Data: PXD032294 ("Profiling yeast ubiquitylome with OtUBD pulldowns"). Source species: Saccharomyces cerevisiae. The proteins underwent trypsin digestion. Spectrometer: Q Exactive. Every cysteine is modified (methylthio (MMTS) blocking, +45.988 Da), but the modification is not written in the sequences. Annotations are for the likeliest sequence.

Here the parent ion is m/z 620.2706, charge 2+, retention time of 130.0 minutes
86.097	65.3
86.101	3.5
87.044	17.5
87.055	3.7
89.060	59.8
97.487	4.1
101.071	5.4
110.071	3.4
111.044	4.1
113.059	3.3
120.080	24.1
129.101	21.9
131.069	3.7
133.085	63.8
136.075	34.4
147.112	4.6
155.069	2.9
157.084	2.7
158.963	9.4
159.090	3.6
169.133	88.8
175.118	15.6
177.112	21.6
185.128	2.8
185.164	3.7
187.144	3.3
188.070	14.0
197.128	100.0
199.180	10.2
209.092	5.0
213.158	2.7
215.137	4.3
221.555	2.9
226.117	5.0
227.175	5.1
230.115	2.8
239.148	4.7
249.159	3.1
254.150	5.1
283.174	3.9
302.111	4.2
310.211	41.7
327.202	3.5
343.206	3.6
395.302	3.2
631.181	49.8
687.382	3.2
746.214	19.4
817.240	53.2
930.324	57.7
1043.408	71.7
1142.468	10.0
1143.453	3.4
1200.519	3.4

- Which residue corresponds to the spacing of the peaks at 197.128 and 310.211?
  A difference of 113.083 is observed; it matches leucine or isoleucine (L/I), residue mass 113.084.

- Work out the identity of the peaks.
  Imm-L/I 86.097; a2+ 169.133; y1+ 175.118; LA internal 185.128; VI-CO internal 185.164; b2+ 197.128; IL-CO internal 199.180; VI internal 213.158; IL internal 227.175; b3+ 310.211; y5+ 631.181; y7+ 817.240; y8+ 930.324; y9+ 1043.408; y10+ 1142.468

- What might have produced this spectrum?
  - PVILADACCSR 99%

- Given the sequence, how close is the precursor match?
  The theoretical m/z is 620.2713, which gives an error of -1.1 ppm.

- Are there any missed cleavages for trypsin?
  No site was missed.

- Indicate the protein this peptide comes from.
  Pyruvate decarboxylase isozyme 1 (PDC1, P06169), residues 214 to 224.

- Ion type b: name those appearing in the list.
  b2 and b3.